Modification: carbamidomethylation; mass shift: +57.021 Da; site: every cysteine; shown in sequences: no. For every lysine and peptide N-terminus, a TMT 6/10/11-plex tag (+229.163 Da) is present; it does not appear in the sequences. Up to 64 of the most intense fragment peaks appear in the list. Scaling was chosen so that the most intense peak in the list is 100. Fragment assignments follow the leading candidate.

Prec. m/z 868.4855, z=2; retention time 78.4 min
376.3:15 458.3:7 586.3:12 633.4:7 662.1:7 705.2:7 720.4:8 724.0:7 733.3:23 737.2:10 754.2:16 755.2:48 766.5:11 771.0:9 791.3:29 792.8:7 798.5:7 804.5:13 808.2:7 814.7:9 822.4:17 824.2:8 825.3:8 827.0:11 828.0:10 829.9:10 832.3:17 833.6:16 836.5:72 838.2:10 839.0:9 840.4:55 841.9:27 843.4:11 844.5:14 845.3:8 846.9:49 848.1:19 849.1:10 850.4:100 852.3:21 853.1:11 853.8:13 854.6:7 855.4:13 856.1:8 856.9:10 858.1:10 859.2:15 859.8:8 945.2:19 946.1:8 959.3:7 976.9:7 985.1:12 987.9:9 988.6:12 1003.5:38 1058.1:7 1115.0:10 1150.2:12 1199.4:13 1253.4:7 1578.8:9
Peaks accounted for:
376.3: y1 +K
633.4: y4 +GSL
720.4: y5 +S
791.3: y6 +A
1003.5: y8 +PD
458.3: b2 +VE
586.3: b3 +Q
733.3: b4 +F
705.2: a4
Rank 1: VEQFPDASGSLK
ID confidence: 0.99
Modified residues: only the fixed ones; Formula: C72[13C]8H128N16[15N]2O24; Mass error: +0.4 ppm; Explained intensity: 14%; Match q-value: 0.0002; Protein: Alpha-protein kinase 3 (ALPK3, Q96L96); Residues whose order the peaks leave open: V1-E2, P5-D6, G9-L11

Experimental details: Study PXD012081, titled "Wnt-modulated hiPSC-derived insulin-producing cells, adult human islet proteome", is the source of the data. The material is from Homo sapiens. The peptides come from proteins digested with trypsin. Instrument: Orbitrap Fusion, CID. Low-resolution MS/MS; allow 0.5 m/z on fragment masses.